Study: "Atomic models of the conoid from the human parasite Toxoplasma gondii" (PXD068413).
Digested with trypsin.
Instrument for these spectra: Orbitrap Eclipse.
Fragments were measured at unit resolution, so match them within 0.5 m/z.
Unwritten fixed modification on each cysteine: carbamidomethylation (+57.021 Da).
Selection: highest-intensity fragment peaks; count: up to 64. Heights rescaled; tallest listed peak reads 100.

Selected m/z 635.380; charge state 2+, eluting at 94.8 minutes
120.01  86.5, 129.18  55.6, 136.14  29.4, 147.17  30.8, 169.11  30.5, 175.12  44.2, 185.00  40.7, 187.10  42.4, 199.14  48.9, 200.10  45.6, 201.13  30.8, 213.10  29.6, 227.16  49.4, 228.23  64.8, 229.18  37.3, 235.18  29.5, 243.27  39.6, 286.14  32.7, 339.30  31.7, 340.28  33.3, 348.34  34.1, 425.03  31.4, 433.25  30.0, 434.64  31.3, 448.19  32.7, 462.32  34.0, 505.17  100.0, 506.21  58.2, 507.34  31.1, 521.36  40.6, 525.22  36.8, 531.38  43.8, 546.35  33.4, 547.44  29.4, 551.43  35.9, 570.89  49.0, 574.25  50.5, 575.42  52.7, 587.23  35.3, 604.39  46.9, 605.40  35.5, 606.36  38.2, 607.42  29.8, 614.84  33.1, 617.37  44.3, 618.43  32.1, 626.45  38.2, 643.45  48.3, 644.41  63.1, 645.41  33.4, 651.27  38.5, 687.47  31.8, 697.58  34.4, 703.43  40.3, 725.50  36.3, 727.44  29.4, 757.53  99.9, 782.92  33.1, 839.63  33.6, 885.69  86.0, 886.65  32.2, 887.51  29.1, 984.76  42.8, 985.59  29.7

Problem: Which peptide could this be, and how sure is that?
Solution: EGVVQLLASVVR
P(correct): 0.99

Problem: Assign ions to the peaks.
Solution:
y7	757.53
y8	885.69
y6	644.41
y11 2+	570.89
y1	175.12
y5	531.38
y9	984.76
b2	187.10
y6 13C	645.41
b3	286.14
y8 13C	886.65
b2-H2O	169.11
y9 13C	985.59

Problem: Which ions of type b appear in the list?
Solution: b2 and b3.